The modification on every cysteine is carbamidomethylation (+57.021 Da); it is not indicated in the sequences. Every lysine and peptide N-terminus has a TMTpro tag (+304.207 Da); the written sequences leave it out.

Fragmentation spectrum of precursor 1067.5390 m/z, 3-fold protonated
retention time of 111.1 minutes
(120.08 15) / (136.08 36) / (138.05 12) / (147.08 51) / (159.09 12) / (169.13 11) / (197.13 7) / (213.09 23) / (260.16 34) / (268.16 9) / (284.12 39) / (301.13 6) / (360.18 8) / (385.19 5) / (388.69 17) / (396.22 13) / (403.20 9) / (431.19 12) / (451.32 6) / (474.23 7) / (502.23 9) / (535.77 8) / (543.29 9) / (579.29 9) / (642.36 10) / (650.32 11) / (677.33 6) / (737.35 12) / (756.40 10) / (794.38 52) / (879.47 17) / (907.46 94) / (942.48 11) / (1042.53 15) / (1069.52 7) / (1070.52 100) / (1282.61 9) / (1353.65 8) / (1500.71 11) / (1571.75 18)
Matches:
1. GGCASGLYPDAFAPVAQFVNWIDSIIQ, probability 90%
Molecular formula: C141[13C]7H219N33[15N]2O42S | Precursor error: -0.7 ppm | Matched intensity: 86% | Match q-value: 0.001 | Protein match: Neutrophil elastase (ELANE, P08246) | Species: Homo sapiens | Specificity: one end was not made by the enzyme
Fragment matches: 1070.52 [b8+] | 907.46 [b7+] | 794.38 [b6+] | 147.08 [y1+] | 284.12 [int PDA] | 136.08 [immonium Y] | 260.16 [y2+] | 213.09 [int PD] | 1571.75 [b13+] | 879.47 [a7+] | 120.08 [immonium F] | 1042.53 [a8+] | 396.22 [int PVAQ] | 737.35 [b5+] | 431.19 [int PDAF] | 159.09 [immonium W] | 650.32 [b4+] | 1500.71 [b12+] | 169.13 [int PV-CO] | 642.36 [int PVAQFV] | 579.29 [b3+] | 1282.61 [b10+] | 268.16 [int APV] | 502.23 [int WIDS] | 543.29 [int PVAQF] | 1353.65 [b11+] | 197.13 [int PV] | 301.13 [int NW]

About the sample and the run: Organism: Homo sapiens. Proteolysis: trypsin. Fragmentation by HCD; spectra measured on Orbitrap Exploris 480.